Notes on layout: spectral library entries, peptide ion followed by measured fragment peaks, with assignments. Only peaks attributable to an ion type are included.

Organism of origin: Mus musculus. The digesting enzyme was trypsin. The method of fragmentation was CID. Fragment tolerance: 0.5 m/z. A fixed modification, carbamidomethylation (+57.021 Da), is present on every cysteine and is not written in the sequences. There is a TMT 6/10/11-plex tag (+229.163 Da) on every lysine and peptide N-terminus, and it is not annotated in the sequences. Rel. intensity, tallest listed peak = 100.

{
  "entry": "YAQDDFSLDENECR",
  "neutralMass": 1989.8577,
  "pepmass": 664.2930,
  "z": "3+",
  "peak_mz": [576.4, 822.2, 658.6, 528.8, 823.3, 585.3, 634.1, 829.0, 468.3, 485.4, 578.1, 935.3, 511.8, 1056.4, 335.3, 909.0],
  "rel_int": [100, 70, 34, 34, 32, 26, 24, 24, 20, 19, 17, 14, 12, 10, 9, 8],
  "assignment": ["b8-H2O²⁺ or y9-H2O²⁺", "y6", "precursor-H2O³⁺", "b7²⁺", "y6 isotope", "y9²⁺ or b8²⁺", "b9-H2O²⁺ or y10-H2O²⁺", "b12²⁺", "y7²⁺", "b6²⁺", "y4", "y7", "y8²⁺", "b7", "y2", "b13²⁺"]
}
Assignment confidence: 99%

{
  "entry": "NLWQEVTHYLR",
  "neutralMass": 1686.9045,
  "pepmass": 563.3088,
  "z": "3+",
  "peak_mz": [557.4, 689.2, 588.1, 450.9, 643.1, 550.9, 900.4, 457.2, 788.2, 917.2, 771.2, 757.4, 690.3, 345.1, 619.2, 394.8, 700.8, 610.2, 523.1, 294.7, 459.3, 1045.3, 999.2, 500.2, 918.3, 541.8, 589.2, 458.2, 615.2, 1100.4],
  "rel_int": [100, 86, 83, 71, 58, 54, 51, 42, 30, 27, 26, 20, 19, 19, 18, 16, 14, 13, 12, 12, 10, 8, 8, 7, 7, 7, 7, 7, 6, 6],
  "assignment": ["precursor-H2O³⁺", "y5", "y4", "y3 or b5²⁺", "b3", "b7²⁺", "b5", "b2", "y6", "y7", "b4", "b10²⁺", "y5 isotope", "y5²⁺", "b8²⁺", "y6²⁺", "b9²⁺", "b8-H2O²⁺", "y8²⁺", "y4²⁺", "y7²⁺", "y8", "b6", "b6²⁺", "y7 isotope", "b7-H2O²⁺", "y4 isotope", "b2 isotope", "a3", "b7"]
}
Assignment confidence: 99%

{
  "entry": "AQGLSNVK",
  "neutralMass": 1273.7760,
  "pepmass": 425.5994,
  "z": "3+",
  "peak_mz": [450.3, 376.2, 419.6, 300.3, 599.2, 391.9, 338.8, 377.3, 343.7, 800.2, 475.2, 400.7, 486.3, 686.2, 411.0, 600.2, 801.3],
  "rel_int": [100, 61, 46, 13, 11, 10, 10, 8, 7, 7, 7, 5, 5, 4, 2, 2, 1],
  "assignment": ["b7²⁺", "y1", "precursor-H2O³⁺", "b4²⁺", "b4", "b6-H2O²⁺", "y4²⁺", "y1 isotope", "b5²⁺", "b6", "y2", "b6²⁺", "b3", "b5", "b2-H2O", "b4 isotope", "b6 isotope"]
}
Assignment confidence: 98%

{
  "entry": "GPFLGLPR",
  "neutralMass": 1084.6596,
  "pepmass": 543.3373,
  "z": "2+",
  "peak_mz": [814.4, 255.2, 701.3, 799.5, 534.4, 531.3, 442.4, 287.2, 644.3, 272.2, 911.5, 503.2, 555.3, 259.2, 175.2],
  "rel_int": [100, 30, 29, 28, 26, 22, 19, 14, 14, 9, 6, 6, 5, 5, 5],
  "assignment": ["b6", "y2-NH3", "b5", "y7", "precursor-H2O²⁺", "b3", "y4", "b1", "b4", "y2", "b7", "a3", "y5", "a1", "y1"]
}
Assignment confidence: 99%

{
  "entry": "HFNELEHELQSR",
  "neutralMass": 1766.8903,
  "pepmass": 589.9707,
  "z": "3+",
  "peak_mz": [569.0, 584.1, 632.3, 769.4, 999.5, 385.3, 503.4, 600.4, 506.3, 757.3, 435.8, 898.4, 500.4, 390.2, 504.4],
  "rel_int": [100, 34, 18, 13, 12, 11, 9, 8, 7, 6, 5, 5, 5, 4, 3],
  "assignment": ["b7²⁺", "precursor-H2O³⁺", "y5", "y6", "b6", "y6²⁺", "y4", "a3", "y8²⁺", "b4", "b5²⁺", "y7", "b6²⁺", "y3", "y4 isotope"]
}
Assignment confidence: 99%